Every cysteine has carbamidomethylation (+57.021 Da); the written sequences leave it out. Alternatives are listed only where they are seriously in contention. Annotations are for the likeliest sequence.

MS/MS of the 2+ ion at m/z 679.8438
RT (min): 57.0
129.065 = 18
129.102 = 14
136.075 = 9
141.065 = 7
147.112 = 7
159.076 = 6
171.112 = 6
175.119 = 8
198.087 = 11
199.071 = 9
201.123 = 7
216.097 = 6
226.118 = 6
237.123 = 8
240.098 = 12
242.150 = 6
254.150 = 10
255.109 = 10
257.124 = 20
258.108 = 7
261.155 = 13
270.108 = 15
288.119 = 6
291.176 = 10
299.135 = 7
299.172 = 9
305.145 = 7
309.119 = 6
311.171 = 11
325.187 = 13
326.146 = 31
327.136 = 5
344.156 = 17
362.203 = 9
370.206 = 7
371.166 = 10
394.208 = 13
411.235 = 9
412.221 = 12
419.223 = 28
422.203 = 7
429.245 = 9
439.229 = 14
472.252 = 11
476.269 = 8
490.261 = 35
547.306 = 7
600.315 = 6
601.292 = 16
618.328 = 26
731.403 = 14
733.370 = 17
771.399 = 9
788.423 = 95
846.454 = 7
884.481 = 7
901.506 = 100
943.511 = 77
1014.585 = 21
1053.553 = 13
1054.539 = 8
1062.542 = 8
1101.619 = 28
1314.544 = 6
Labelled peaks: {"y1-H2O": 129.102, "b2-H2O": 141.065, "y1": 147.112, "b2": 159.076, "b3-H2O": 270.108, "b3": 288.119, "y9²⁺": 472.252, "y4": 476.269, "y5": 547.306, "y7": 733.370, "y8": 846.454, "y9": 943.511, "y10-H2O": 1053.553, "y10-NH3": 1054.539}
Top candidate: ASEQPLDAASLEK (prob. 99%)
Modified residues: none
Theoretical neutral mass: 1357.6725 Da
Mass error: +0.4 ppm
Share of listed intensity explained: 21%
Cleavages seen: 8 of 12
Probably co-isolated: AGQSIIGLQAGTNK [z=2] - b2 129.065, b3 257.124, y2 261.155, b4 344.156, y3 362.203, y4 419.223, y5 490.261, y7 731.403, y8 788.423, y9 901.506, y10 1014.585, y11 1101.619

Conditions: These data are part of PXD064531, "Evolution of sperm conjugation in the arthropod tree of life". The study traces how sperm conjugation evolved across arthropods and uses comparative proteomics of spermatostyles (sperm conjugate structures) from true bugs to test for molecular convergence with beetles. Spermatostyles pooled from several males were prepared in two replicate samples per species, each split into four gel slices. Sample conditions: organism: Cuerna striata; material: spermatostyles (pooled from several males); extract: SDS-PAGE gel slice, in-gel tryptic digest; fraction: gel slice 3. Proteolysis: trypsin. Note that the instrument was Orbitrap Fusion Lumos.